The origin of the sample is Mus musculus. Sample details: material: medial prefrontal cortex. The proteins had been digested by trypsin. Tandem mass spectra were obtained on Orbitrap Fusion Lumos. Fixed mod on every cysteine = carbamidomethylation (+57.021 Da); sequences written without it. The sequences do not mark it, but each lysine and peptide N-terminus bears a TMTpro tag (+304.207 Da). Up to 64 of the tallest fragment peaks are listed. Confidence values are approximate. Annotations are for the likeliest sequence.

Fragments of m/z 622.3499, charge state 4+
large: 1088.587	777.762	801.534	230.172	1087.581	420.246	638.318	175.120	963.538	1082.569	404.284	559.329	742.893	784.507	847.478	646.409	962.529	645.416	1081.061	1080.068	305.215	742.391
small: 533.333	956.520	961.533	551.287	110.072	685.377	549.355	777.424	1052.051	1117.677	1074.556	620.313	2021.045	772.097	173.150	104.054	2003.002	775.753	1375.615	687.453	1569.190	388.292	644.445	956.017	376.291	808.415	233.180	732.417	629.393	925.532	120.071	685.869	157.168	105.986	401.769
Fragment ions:
175.12	y1
801.53	y4
559.33	y7 2+
420.25	b1
551.29	b2
638.32	b3
685.38	b7 2+
742.39	b8 2+
687.45	y3-NH3
784.51	y4-NH3
620.31	b3-H2O
104.05	imm M
305.22	intact tag
742.89	b8 2+ iso1
Likeliest peptide: DMSPSKDNMAPPKR
Reliability: confident, 99%
Modified residues: only the fixed ones | Elemental formula: C88[13C]21H183N23[15N]6O31S2 | Error: +4.1 ppm | Intensity explained: 30% | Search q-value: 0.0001 | Neutral mass: 2485.370 Da